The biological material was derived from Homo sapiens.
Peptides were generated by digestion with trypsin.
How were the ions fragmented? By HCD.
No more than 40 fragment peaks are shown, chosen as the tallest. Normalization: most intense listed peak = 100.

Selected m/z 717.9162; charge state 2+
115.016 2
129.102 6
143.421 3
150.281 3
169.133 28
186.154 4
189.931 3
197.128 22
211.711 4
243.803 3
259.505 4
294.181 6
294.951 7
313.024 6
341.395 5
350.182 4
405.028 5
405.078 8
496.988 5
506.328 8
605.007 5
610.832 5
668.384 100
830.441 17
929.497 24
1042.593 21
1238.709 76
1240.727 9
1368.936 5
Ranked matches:
1. VPPVIVLEN(deam)QGLR (0.55)
2. VPPVIVLENQ(deam)GLR (0.40)
The fragments leave the site open.
Protein match: ER membrane protein complex subunit 9 (EMC9, Q9Y3B6)
Ion assignments for the leading candidate:
668.384,y(12)++
1238.709,y(11)
169.133,a(2)
929.497,y(8)
197.128,b(2)
1042.593,y(9)
830.441,y(7)
506.328,b(5)
294.181,b(3)